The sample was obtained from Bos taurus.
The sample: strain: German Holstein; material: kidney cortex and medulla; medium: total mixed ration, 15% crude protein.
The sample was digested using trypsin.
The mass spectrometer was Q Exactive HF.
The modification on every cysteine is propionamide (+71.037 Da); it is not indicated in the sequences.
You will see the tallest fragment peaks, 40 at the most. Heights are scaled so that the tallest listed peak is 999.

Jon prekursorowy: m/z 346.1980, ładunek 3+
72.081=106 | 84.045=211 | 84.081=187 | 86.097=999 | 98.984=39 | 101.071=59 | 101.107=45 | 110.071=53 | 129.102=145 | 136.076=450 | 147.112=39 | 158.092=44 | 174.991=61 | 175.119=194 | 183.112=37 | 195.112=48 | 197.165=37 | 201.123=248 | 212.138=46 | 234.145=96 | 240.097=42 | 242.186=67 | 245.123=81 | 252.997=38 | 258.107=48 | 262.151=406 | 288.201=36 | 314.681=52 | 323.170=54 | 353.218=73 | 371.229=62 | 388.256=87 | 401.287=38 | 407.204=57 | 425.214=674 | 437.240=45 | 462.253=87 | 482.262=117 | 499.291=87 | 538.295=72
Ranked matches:
1) KLEQLYSR: 0.99
Mods: none | Chemical formula: C46H77N13O14 | Theoretical neutral mass: 1035.5713 Da | Organism: Bos taurus | Neutral mass: 1035.572 Da
Fragment assignments:
72.081=106 [unassigned] | 84.045=211 [Imm-E-H2O] | 84.081=187 [Imm-K-NH3] | 86.097=999 [Imm-L/I] | 98.984=39 [unassigned] | 101.071=59 [Imm-Q] | 101.107=45 [a1+] | 110.071=53 [unassigned] | 129.102=145 [unassigned] | 136.076=450 [Imm-Y] | 147.112=39 [unassigned] | 158.092=44 [y1-NH3+] | 174.991=61 [unassigned] | 175.119=194 [y1+] | 183.112=37 [unassigned] | 195.112=48 [unassigned] | 197.165=37 [unassigned] | 201.123=248 [unassigned] | 212.138=46 [unassigned] | 234.145=96 [unassigned] | 240.097=42 [int. EQ-H2O] | 242.186=67 [b2+] | 245.123=81 [y2-NH3+] | 252.997=38 [unassigned] | 258.107=48 [int. EQ] | 262.151=406 [y2+] | 288.201=36 [unassigned] | 314.681=52 [unassigned] | 323.170=54 [unassigned] | 353.218=73 [b3-H2O+] | 371.229=62 [b3+] | 388.256=87 [unassigned] | 401.287=38 [unassigned] | 407.204=57 [y3-H2O+] | 425.214=674 [y3+] | 437.240=45 [unassigned] | 462.253=87 [unassigned] | 482.262=117 [b4-NH3+] | 499.291=87 [b4+] | 538.295=72 [y4+]